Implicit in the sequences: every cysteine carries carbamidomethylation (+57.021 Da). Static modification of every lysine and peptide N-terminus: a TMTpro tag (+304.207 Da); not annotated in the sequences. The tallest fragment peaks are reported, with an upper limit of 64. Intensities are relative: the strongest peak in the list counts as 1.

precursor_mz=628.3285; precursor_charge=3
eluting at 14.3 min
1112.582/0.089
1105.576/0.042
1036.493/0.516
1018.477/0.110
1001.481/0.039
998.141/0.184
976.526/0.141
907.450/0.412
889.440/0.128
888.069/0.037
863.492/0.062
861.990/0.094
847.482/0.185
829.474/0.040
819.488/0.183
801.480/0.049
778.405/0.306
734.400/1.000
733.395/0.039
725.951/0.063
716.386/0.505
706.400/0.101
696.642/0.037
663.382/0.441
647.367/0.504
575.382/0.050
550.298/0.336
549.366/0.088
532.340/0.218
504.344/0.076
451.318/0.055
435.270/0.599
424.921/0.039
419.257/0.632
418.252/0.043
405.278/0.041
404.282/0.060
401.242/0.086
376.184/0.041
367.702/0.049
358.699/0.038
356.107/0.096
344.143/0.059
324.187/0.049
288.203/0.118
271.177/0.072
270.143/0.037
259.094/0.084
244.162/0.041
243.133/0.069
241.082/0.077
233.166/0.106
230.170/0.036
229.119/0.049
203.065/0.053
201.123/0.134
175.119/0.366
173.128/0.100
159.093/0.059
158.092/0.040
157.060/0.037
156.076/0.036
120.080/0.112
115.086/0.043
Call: NLDSLEEDLDFLR
P(correct): 99%
Monoisotopic mass: 1881.9645 Da | Explained intensity: 82% | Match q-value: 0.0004 | Protein match: Prefoldin subunit 3 (VBP1, P61758) | Residues: 154-166 | Taxon: Homo sapiens | Observed mass: 1881.964 Da | Order not shown by the fragments: none
Fragment assignments: 120.080: F immonium; 158.092: y1-NH3; 173.128: internal SL-CO; 175.119: y1; 201.123: internal SL; 203.065: internal DS; 229.119: internal LD; 241.082: internal EE-H2O; 243.133: internal LE; 259.094: internal EE; 271.177: y2-NH3; 288.203: y2; 344.143: internal DLD; 376.184: internal LDF; 419.257: b1; 435.270: y3; 504.344: a2; 532.340: b2; 550.298: y4; 647.367: b3; 663.382: y5; 706.400: a4; 716.386: b4-H2O; 734.400: b4; 778.405: y6; 819.488: a5; 829.474: b5-H2O; 847.482: b5; 889.440: y7-H2O; 907.450: y7; 976.526: b6; 1018.477: y8-H2O; 1036.493: y8; 1105.576: b7

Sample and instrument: Sample organism: Homo sapiens. Sample conditions: run type: fraction series; material: spinal cord tissue; extract: high-pH reversed-phase peptide fraction; fraction: 54. Protease for the digest: trypsin. Spectra from Orbitrap Astral, fragmentation method HCD.